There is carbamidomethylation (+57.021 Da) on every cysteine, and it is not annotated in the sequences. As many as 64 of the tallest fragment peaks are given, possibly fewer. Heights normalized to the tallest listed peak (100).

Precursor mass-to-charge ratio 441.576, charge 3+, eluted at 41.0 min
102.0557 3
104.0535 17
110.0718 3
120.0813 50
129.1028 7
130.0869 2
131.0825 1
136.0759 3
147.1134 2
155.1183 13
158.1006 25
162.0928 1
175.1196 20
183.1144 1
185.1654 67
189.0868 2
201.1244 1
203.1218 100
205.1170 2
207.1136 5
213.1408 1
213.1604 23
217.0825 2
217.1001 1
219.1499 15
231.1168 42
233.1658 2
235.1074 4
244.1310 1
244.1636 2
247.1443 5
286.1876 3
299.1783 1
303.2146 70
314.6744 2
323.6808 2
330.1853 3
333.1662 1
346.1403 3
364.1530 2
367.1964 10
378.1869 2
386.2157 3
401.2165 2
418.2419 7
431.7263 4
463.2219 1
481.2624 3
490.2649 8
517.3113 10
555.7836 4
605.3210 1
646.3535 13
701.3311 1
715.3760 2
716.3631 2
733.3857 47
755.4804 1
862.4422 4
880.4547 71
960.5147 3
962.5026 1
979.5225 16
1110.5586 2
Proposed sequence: IVMVFSEVDKR
Confidence in the match: 99%
Close rivals: n/a
Elemental formula: C59H99N15O17S
Calculated mass: 1321.7064 Da
Bond coverage: 10 of 10
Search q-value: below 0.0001
Protein: Replication factor C subunit 2 (FUG_LOCUS257669, A0A2H3G6U9)
Location: 347-357
Organism: Gibberella zeae
Order not fixed by the main ion series: none
Peaks accounted for: 203.1218 int VM-CO; 880.4547 y7; 303.2146 y2; 185.1654 a2; 120.0813 immonium F; 733.3857 y6; 231.1168 int VM; 213.1604 b2; 175.1196 y1; 104.0535 immonium M; 979.5225 y8; 219.1499 int VF-CO; 646.3535 y5; 367.1964 y6^2+; 517.3113 y4; 490.2649 y8^2+; 418.2419 y3; 247.1443 int VF; 207.1136 int FS-CO; 862.4422 y7-H2O; 555.7836 y9^2+; 235.1074 int FS; 431.7263 y7-H2O^2+; 102.0557 immonium E; 346.1403 int FSE-H2O; 330.1853 int VMV; 286.1876 y2-NH3; 481.2624 y8-H2O^2+; 715.3760 y6-H2O; 314.6744 y5-H2O^2+; 217.0825 int SE; 323.6808 y5^2+; 401.2165 y3-NH3; 1110.5586 y9; 716.3631 y6-NH3; 189.0868 int SE-CO; 364.1530 int FSE; 378.1869 int MVF; 244.1310 int DK; 605.3210 y10^2+; 463.2219 int VFSE; 962.5026 y8-NH3

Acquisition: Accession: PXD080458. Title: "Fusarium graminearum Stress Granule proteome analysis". The analysed material came from Fusarium graminearum. Recorded for this sample: extract: stress granule-enriched fraction. Digestion of the proteins employed trypsin. Tandem mass spectra were obtained on Q Exactive.